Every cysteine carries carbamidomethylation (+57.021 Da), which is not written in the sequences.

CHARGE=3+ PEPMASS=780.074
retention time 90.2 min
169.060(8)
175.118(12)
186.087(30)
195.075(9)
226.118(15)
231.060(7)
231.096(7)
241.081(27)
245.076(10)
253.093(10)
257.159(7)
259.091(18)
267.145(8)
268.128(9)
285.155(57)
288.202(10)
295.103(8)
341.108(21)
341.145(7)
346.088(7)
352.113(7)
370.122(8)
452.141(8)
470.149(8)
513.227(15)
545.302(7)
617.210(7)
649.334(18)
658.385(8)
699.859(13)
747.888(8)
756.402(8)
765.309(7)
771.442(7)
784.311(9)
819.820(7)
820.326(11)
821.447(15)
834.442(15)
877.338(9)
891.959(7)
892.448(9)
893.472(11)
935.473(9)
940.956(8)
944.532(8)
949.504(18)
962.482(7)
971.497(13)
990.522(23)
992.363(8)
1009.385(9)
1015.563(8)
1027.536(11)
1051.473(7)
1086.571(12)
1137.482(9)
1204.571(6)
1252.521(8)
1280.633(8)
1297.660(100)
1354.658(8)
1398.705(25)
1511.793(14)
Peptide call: NAVIASN(+0.98)GVLTPNHQYIQELR, probability 0.99
Molecular formula: C102H164N30O33 | Monoisotopic mass: 2337.2077 Da | Share of listed intensity explained: 53% | From protein: AASS (MEDL_1587, A0A8S3PRE3) | Observed mass: 2337.200 Da
Peaks accounted for: 175.12 y1; 288.20 y2; 545.30 y4; 658.39 y5; 821.45 y6; 949.50 y7; 1086.57 y8; 1297.66 y10; 649.33 y10^2+; 1398.71 y11; 699.86 y11^2+; 1511.79 y12; 756.40 y12^2+; 834.44 y14^2+; 891.96 y15^2+; 935.47 y16^2+; 1027.54 y18^2+; 186.09 b2; 285.16 b3; 1280.63 y10-NH3; 747.89 y12-NH3^2+; 962.48 y17-NH3^2+; 169.06 b2-NH3; 267.15 b3-H2O; 268.13 b3-NH3; 257.16 a3

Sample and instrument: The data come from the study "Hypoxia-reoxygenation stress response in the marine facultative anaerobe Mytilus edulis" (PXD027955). The sample analysed here came from Mytilus edulis. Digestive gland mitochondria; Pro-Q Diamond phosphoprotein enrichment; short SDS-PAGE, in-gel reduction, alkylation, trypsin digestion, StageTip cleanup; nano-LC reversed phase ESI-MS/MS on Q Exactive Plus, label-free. Sample details: material: digestive gland mitochondria; extract: phosphoprotein enrichment; treatment: normoxic control. The digestion used trypsin.